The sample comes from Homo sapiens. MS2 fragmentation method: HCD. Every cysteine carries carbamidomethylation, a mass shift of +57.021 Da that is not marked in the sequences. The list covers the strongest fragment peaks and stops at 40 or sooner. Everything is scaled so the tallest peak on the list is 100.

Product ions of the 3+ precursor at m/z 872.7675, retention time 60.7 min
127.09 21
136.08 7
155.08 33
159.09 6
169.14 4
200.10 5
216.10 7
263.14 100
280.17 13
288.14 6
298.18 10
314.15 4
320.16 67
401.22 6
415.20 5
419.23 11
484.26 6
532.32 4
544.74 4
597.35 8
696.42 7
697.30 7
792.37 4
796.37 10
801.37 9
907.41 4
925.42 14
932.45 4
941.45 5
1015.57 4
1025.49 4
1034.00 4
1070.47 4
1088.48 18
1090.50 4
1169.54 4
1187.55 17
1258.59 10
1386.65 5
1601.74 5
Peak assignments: y2 (263.14), y3 (320.16), y4 (419.23), y5 (532.32), y9 (1015.57), b6 (697.30), b7 (796.37), b8 (925.42), b9 (1088.48), b9^2 (544.74), b10 (1187.55), b11 (1258.59), b12 (1386.65), b14 (1601.74), b14^2 (801.37), y4-H2O (401.22), b8-H2O (907.41), b9-H2O (1070.47), b10-H2O (1169.54), b14-H2O^2 (792.37), b17-NH3^2 (941.45), b18-H2O^2 (1034.00), int GP-CO (127.09), int GP (155.08), int AQ (200.10), int NT (216.10), int TPV-H2O (280.17), int TW (288.14), int TPV (298.18), int AQN (314.15), int AQNT (415.20), int PVTW (484.26), int PVTWL (597.35), int PVTWLV (696.42), Y immonium (136.08), W immonium (159.09)
Proposed sequence: EALDHMVEYVAQNTPVTWLVGPF
Estimated confidence: 0.99
Formula: C121H178N28O35S
Monoisotopic mass: 2615.2730 Da
Backbone bonds with an ion: 12 of 22
Protein match: Perilipin-3 (PLIN3, O60664)
Protein positions: 399-421
Taxon: Homo sapiens
Precursor neutral mass: 2615.281 Da
Order not shown by the fragments: E1-M6, N13-T14, P15-W18, P22-F23